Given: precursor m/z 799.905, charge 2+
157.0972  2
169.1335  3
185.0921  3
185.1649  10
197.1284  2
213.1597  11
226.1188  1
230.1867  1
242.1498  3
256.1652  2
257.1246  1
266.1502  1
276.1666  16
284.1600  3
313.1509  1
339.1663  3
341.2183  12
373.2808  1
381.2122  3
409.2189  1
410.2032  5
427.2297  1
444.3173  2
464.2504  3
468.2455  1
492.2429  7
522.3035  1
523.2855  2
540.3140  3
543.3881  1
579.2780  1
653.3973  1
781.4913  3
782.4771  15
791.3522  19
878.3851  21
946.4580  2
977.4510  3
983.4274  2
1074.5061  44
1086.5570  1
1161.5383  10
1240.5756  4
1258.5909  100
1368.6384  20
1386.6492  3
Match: VLQPSPVSPSDTDTR (confident)
Modifications: none
Share of listed intensity explained: 86%
Backbone bonds with an ion: 9 of 14
Protein's organism: Mus musculus
Observed mass: 1597.795 Da
Peak identities: y12+ at 1258.5909 | y10+ at 1074.5061 | y8+ at 878.3851 | y13-H2O+ at 1368.6384 | y7+ at 791.3522 | y2+ at 276.1666 | b3+ at 341.2183 | b2+ at 213.1597 | y11+ at 1161.5383 | a2+ at 185.1649 | y4+ at 492.2429 | internal QPSP at 410.2032 | y12-H2O+ at 1240.5756 | y9+ at 977.4510 | internal SPV at 284.1600 | internal LQ at 242.1498 | y13+ at 1386.6492 | internal PS at 185.0921 | internal PV-CO at 169.1335 | internal PSPV at 381.2122 | internal PV at 197.1284 | internal PS-CO at 157.0972 | internal PSPVS at 468.2455 | internal QPS at 313.1509 | internal SPV-H2O at 266.1502 | internal QP at 226.1188

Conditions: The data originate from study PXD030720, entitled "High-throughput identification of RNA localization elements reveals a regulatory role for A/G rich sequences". The sample was obtained from Mus musculus. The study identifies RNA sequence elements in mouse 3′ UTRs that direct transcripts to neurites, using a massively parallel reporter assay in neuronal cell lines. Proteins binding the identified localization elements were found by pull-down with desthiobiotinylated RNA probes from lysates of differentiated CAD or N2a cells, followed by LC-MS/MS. Sample details: material: RNA pull-down eluate from differentiated neuronal cell lysate; extract: desthiobiotinylated RNA affinity purification. Enzyme used for proteolysis: trypsin. Measurements were performed with Q Exactive HF as the instrument. Where isotope peaks gave a fragment's charge, it was converted to its singly charged m/z.